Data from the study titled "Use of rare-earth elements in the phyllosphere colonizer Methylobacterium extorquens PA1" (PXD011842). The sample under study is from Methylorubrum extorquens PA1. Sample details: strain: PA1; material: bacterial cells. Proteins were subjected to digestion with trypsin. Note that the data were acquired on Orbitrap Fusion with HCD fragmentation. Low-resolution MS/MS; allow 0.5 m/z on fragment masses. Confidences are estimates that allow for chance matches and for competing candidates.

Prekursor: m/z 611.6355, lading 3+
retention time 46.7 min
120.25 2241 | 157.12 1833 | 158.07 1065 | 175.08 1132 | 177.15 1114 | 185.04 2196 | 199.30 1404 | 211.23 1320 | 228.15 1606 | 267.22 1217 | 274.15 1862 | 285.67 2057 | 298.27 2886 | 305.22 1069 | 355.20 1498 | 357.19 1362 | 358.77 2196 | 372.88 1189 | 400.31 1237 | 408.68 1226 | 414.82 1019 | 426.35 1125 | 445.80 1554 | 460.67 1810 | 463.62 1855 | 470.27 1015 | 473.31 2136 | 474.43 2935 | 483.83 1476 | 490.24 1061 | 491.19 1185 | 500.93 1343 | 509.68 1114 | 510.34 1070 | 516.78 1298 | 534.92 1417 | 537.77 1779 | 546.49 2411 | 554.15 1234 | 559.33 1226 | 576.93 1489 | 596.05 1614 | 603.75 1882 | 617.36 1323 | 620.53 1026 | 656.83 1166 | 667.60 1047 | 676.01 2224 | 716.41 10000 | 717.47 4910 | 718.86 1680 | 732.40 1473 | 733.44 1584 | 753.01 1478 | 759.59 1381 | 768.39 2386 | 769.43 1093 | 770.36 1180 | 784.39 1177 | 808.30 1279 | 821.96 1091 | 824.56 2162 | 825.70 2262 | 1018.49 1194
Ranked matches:
- GRPVDAFM[Oxidation]GAVPESEVR	0.95
Mods: oxidation on M8
Chemical formula: C78H125N23O26S
Precursor mass error: -2.2 ppm
Share of listed intensity explained: 28%
Bonds covered: 7 of 16
Stretches of unproven order: G1-M8, P12-E13, S14-E15
Ion assignments: [(716.41, "y6+"), (717.47, "y6+ iso1"), (474.43, "b9++"), (120.25, "F immonium"), (274.15, "y2+"), (157.12, "y1-H2O+"), (445.80, "b8++"), (559.33, "b11++"), (1018.49, "b10+"), (175.08, "y1+"), (509.68, "b10++"), (490.24, "y4+")]